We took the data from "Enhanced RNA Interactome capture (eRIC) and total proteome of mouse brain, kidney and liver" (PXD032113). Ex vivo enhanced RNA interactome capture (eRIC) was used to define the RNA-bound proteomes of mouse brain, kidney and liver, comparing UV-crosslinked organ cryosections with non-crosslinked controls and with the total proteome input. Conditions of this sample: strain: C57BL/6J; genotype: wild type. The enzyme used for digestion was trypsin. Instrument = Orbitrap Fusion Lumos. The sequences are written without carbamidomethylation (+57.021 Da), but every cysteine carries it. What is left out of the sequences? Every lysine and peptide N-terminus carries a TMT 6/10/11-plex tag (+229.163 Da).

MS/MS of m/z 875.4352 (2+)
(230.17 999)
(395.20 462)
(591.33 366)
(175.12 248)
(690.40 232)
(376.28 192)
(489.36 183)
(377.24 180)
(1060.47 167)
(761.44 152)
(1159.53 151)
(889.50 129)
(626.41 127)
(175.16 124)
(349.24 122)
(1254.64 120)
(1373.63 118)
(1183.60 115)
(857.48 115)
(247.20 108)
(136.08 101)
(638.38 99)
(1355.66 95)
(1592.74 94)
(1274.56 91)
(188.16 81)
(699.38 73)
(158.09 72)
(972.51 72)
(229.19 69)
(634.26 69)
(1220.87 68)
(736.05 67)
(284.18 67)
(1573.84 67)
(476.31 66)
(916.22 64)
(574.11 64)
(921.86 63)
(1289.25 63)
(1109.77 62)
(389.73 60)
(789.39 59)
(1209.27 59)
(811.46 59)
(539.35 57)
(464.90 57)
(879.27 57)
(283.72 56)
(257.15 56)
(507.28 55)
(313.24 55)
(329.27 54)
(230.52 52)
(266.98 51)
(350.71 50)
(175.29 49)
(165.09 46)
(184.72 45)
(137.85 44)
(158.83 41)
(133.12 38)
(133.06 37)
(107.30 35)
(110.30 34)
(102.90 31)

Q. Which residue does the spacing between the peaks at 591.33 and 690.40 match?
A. Observed 99.07, residue mass 99.07, matched to valine (V).

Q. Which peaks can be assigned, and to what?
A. 175.12 y1 +R; 395.20 y3 +YG; 1060.47 y9; 1159.53 y10 +V; 1274.56 y11 +D; 1373.63 y12 +V; 377.24 b1 +F; 476.31 b2 +V; 591.33 b3 +D; 690.40 b4 +V; 761.44 b5 +A; 889.50 b6 +Q; 1355.66 b10; 158.09 y1-NH3; 349.24 a1; 136.08 immonium Y; 230.17 intact tag

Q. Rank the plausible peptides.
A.
1. FVDVAQSTYDYGR, probability 99%

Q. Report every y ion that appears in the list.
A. y1, y3, y9, y10, y11 and y12.